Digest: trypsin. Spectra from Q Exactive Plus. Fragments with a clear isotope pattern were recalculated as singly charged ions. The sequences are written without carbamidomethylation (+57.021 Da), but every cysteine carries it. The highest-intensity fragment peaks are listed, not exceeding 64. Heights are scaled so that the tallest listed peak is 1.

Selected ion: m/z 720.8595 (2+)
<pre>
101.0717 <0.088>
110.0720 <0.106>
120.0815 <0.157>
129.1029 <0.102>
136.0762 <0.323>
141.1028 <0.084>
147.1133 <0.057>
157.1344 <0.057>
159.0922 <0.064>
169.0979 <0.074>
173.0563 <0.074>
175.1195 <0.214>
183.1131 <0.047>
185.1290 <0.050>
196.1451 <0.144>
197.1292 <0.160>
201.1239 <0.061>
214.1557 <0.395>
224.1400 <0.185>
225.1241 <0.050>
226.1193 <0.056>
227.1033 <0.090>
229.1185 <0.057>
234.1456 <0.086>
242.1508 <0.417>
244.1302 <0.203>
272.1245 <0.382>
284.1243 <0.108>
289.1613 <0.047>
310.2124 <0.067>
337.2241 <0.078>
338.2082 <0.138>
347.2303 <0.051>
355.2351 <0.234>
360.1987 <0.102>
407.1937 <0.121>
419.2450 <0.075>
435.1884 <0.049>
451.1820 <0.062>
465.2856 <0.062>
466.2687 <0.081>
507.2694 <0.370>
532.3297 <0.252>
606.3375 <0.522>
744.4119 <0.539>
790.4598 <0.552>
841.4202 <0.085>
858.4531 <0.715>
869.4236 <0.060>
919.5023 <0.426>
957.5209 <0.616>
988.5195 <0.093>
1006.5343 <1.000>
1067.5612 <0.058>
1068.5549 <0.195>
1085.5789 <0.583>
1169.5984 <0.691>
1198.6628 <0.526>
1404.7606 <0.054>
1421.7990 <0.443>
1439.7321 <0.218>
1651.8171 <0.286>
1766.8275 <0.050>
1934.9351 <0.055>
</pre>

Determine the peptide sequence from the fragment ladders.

The precursor m/z of 720.8595 at charge 2+ translates to a neutral mass of 1439.704 Da.

The y series goes from the C-terminus, and its starting value is water plus a proton (19.018):
y1 175.1195: +156.1017 = R
y2 289.1613: +114.0418 = N
y3 360.1987: +71.0374 = A
y4 507.2694: +147.0707 = F
y5 606.3375: +99.0681 = V
y7 790.4598: +184.1223 = maybe A + L/I; order not shown
y8 919.5023: +129.0425 = E
y9 1006.5343: +87.0320 = S
y10 1169.5984: +163.0641 = Y
Intact peptide (MH+) less the final y ion: 271.11 = maybe D + R; order not shown

b ladder, read from the N-terminal end, beginning with a proton (1.007):
b2 173.0563: +172.0490 = maybe D + G; order not shown
b3 272.1245: +99.0682 = V
b4 435.1884: +163.0639 = Y

Putting the steps together: [gap 172.0490]VYSE[gap 184.1223]VFANR. This is not a full sequence.

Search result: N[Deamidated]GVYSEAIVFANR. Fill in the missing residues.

- N[Deamidated]G: calculated 172.048, observed 172.0490
- AI: calculated 184.121, observed 184.1223
Calculated mass 1439.704 Da; observed 1439.704 Da.

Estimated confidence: good
Identified fragments: 175.12 y1; 289.16 y2; 360.20 y3; 507.27 y4; 606.34 y5; 790.46 y7; 919.50 y8; 1006.53 y9; 1169.60 y10; 173.06 b2; 272.12 b3; 435.19 b4; 988.52 y9-H2O; 244.13 a3; 407.19 a4; 451.18 int. YSEA; 120.08 F immonium; 136.08 Y immonium